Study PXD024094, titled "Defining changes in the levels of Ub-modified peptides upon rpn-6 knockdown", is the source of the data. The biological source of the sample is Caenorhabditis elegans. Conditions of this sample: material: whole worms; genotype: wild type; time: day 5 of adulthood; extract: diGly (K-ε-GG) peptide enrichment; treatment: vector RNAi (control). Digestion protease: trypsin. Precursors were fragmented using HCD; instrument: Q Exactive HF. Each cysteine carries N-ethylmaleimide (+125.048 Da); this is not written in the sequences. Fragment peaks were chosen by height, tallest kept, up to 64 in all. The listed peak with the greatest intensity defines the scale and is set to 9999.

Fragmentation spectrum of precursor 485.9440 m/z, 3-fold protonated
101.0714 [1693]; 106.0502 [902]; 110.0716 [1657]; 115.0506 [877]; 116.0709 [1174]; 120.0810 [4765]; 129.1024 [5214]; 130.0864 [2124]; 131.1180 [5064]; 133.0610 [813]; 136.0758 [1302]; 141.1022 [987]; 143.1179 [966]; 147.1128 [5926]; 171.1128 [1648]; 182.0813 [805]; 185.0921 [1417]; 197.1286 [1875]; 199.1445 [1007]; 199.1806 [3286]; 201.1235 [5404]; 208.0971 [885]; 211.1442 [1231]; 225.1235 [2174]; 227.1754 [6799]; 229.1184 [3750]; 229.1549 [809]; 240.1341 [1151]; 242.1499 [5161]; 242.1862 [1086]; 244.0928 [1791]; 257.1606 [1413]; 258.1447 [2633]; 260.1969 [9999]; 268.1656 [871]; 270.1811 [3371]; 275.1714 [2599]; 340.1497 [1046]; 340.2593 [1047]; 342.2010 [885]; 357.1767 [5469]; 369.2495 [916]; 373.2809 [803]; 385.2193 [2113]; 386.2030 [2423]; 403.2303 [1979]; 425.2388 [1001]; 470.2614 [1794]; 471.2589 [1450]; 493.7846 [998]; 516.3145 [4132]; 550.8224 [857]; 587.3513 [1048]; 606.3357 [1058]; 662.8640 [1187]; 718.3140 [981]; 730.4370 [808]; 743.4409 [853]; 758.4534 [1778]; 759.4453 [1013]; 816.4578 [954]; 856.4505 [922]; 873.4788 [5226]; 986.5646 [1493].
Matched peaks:
- 147.1128: y1 +K
- 275.1714: y2 +Q
- 403.2303: y3 +Q
- 516.3145: y4 +L
- 758.4534: y5 +K[+114.0429]
- 873.4788: y6 +D
- 986.5646: y7 +I
- 493.7846: y7(2+)
- 242.1499: b2 +LQ
- 357.1767: b3 +D
- 470.2614: b4 +L
- 129.1024: y1-18
- 130.0864: y1-17
- 257.1606: y2-18
- 258.1447: y2-17
- 385.2193: y3-18
- 386.2030: y3-17
- 856.4505: y6-17
- 662.8640: y10-18(2+)
- 225.1235: b2-17
- 340.1497: b3-17
- 342.2010: DLI internal
- 471.2589: IDK[+114.0429] internal
- 101.0714: immonium Q
Interpretation: LQDLIDK[+114.0429]LQQK (confidence 99%)
Modified residues: a diglycine remnant of ubiquitin on K7; Calculated mass: 1454.8093 Da; Error: +0.6 ppm; Explained intensity: 45%; Backbone bonds with an ion: 9 of 10; Protein match: Myosin-4 (unc-54, P02566); Residues: 1873-1883; Organism: Caenorhabditis elegans